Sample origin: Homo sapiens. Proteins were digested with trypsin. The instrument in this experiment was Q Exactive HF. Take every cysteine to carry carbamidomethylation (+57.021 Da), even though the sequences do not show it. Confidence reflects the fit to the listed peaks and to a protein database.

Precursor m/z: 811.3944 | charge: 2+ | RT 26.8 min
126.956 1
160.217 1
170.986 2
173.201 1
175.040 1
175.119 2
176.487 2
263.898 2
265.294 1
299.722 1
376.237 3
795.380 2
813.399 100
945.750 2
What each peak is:
- 175.119: y1 +R
- 813.399: y6
- 795.380: y6-H2O
Best match: EEYMKKLHMQER
ID confidence: 60%
Close rivals: none
Precursor neutral mass: 1620.774 Da